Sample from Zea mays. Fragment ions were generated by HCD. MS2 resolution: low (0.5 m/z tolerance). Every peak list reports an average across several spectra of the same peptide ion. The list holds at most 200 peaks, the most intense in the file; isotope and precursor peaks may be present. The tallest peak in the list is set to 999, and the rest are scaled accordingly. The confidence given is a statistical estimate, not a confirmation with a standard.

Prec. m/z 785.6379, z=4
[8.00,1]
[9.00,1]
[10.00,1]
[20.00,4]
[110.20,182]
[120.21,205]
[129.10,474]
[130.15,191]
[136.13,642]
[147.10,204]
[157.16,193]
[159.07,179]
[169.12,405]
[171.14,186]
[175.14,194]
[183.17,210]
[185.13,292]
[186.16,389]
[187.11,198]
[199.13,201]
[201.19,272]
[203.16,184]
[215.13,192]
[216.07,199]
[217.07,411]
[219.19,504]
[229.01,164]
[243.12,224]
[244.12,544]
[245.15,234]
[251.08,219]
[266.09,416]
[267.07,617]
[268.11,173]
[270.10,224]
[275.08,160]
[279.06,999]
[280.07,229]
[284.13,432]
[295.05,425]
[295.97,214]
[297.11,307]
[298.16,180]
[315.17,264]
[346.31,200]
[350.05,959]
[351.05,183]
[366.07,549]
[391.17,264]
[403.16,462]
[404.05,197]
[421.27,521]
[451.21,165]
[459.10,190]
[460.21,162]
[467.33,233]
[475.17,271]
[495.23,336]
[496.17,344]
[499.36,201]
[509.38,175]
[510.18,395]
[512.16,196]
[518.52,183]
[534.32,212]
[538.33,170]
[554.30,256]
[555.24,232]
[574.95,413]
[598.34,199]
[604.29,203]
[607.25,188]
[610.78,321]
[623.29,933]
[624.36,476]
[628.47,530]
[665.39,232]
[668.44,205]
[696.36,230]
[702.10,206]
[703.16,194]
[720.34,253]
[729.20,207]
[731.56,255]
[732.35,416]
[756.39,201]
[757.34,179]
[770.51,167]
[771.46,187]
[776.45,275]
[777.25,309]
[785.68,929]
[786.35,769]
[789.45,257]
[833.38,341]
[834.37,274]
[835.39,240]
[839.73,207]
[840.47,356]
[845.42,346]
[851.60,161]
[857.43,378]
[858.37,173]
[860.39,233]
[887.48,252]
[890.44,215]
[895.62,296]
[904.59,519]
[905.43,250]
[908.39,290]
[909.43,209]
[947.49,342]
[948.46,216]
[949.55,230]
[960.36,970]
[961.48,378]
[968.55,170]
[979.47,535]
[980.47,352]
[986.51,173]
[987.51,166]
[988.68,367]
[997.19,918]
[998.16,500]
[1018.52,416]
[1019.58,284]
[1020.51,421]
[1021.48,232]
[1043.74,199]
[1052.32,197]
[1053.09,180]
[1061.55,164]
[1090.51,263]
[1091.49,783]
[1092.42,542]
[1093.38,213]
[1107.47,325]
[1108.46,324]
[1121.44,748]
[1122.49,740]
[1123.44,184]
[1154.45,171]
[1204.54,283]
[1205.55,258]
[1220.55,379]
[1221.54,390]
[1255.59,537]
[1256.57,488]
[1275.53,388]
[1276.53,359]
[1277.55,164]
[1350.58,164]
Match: IMIHQPLGGAQ[Deamidated]GQETDLEIQANEMLHHK
Reliability: low, 50%
Next best: IMIHQPLGGAQGQ[Deamidated]ETDLEIQANEMLHHK [very low, 25%]; IMIHQ[Deamidated]PLGGAQGQETDLEIQANEMLHHK [very low, 20%]
Too few site-determining ions to place the modification firmly.
Annotation for the leading candidate: 960.36 [b18²⁺], 623.29 [b5], 997.19 [y17²⁺], 979.47 [y8], 421.27 [y3], 904.59 [y15²⁺], 624.36 [b5 13C], 129.10 [y1-H2O], 403.16 [y3-H2O], 284.13 [y2], 1018.52 [b10], 266.09 [y2-H2O], 217.07 [a2], 1220.55 [y10], 980.47 [y8 13C], 947.49 [b9], 833.38 [b7], 495.23 [b4], 1107.47 [y9], 908.39 [y7], 1019.58 [b10 13C], 1204.54 [b12], 1090.51 [y9-NH3], 1205.55 [b12 13C], 731.56 [b14²⁺], 720.34 [b6], 665.39 [y5], 948.46 [b9 13C], 890.44 [b8 or y7-H2O], 534.32 [y4], 909.43 [y7 13C], 147.10 [y1], 110.20 [immonium H], 968.55 [y16²⁺], 1061.55 [y18²⁺]